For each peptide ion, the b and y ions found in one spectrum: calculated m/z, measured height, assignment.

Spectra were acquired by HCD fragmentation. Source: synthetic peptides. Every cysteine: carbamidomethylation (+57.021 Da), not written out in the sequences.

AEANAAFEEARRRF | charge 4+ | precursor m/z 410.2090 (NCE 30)
[201.087,54%] "b2"
[235.814,4%] "y5(3+)"
[272.124,3%] "b3"
[278.828,2%] "y6(3+)"
[321.842,2%] "y7(3+)"
[322.187,5%] "y2"
[353.217,12%] "y5(2+)"
[370.865,9%] "y8(3+)"
[386.167,3%] "b4"
[394.544,13%] "y9(3+)"
[417.738,14%] "y6(2+)"
[418.223,20%] "y10(3+)"
[439.550,3%] "b12(3+)"
[456.237,28%] "y11(3+)"
[457.204,3%] "b5"
[478.288,1%] "y3"
[479.916,59%] "y12(3+)"
[482.260,29%] "y7(2+)"
[522.931,5%] "y13(3+)"
[555.794,88%] "y8(2+)"
[591.312,92%] "y9(2+)"
[626.831,100%] "y10(2+)"
[683.852,55%] "y11(2+)"
[719.371,8%] "y12(2+)"

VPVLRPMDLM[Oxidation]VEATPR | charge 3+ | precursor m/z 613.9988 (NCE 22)
[197.128,25%] "b2"
[272.172,4%] "y2"
[296.197,7%] "b3"
[336.687,7%] "y6(2+)"
[373.219,7%] "y3"
[410.205,14%] "y7(2+)"
[444.257,21%] "y4"
[454.755,7%] "b8(2+)"
[466.747,7%] "y8(2+)"
[511.297,11%] "b9(2+)"
[565.382,7%] "b5"
[573.299,39%] "y5"
[584.815,68%] "b10(2+)"
[634.349,21%] "b11(2+)"
[638.307,11%] "y11(2+)"
[672.367,36%] "y6"
[698.870,14%] "b12(2+)"
[716.358,18%] "y12(2+)"
[772.900,46%] "y13(2+)"
[819.403,7%] "y7"
[822.434,100%] "y14(2+)"
[870.960,57%] "y15(2+)"
[908.502,4%] "b8"
[1021.586,7%] "b9"
[1168.622,4%] "b10"

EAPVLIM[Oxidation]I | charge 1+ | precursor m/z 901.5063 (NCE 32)
[279.137,100%] "y2"
[298.140,22%] "b3"
[392.221,51%] "y3"
[397.208,57%] "b4"
[505.305,27%] "y4"
[510.292,82%] "b5"
[623.376,37%] "b6"
[701.427,54%] "y6"

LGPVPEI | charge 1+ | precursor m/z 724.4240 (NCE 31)
[261.145,4%] "y2"
[268.166,20%] "b3"
[358.197,100%] "y3"
[367.234,10%] "b4"
[457.266,1%] "y4"
[464.287,2%] "b5"
[554.318,3%] "y5"
[593.329,2%] "b6"

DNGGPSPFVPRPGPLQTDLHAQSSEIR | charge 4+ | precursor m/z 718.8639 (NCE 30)
[175.119,6%] "y1"
[230.077,18%] "b2"
[287.099,10%] "b3"
[288.203,19%] "y2"
[344.120,6%] "b4"
[464.236,17%] "y8(2+)"
[520.778,22%] "y9(2+)"
[591.310,7%] "y5"
[628.815,3%] "y11(2+)"
[668.020,28%] "y18(3+)"
[701.043,12%] "y19(3+)"
[718.696,3%] "b21(3+)"
[719.368,58%] "y6"
[750.066,11%] "y20(3+)"
[782.417,100%] "y21(3+)"
[790.405,25%] "y7"
[811.428,18%] "y22(3+)"
[843.778,28%] "y23(3+)"
[862.786,10%] "y24(3+)"
[874.950,6%] "y16(2+)"
[881.793,14%] "y25(3+)"
[927.464,10%] "y8"
[1001.527,21%] "y18(2+)"
[1040.548,4%] "y9"
[1051.061,3%] "y19(2+)"
[1124.595,3%] "y20(2+)"
[1173.122,15%] "y21(2+)"
[1216.638,4%] "y22(2+)"

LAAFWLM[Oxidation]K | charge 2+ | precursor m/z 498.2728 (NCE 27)
[147.113,5%] "y1"
[185.128,84%] "b2"
[256.166,22%] "b3"
[294.148,15%] "y2"
[297.159,1%] "y4(2+)"
[370.694,5%] "y5(2+)"
[403.234,2%] "b4"
[406.212,5%] "y6(2+)"
[407.232,16%] "y3"
[441.731,2%] "y7(2+)"
[589.313,3%] "b5"
[593.312,36%] "y4"
[740.380,36%] "y5"
[811.417,100%] "y6"
[882.454,47%] "y7"

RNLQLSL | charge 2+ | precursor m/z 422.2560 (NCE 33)
[132.102,37%] "y1"
[219.134,43%] "y2"
[256.651,10%] "b4(2+)"
[271.151,11%] "b2"
[356.709,3%] "b6(2+)"
[384.235,30%] "b3"
[512.294,100%] "b4"
[625.378,49%] "b5"
[712.410,21%] "b6"

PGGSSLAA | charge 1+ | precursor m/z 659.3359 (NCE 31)
[155.081,11%] "b2"
[212.103,59%] "b3"
[299.135,100%] "b4"
[386.167,63%] "b5"
[499.251,62%] "b6"
[570.288,55%] "b7"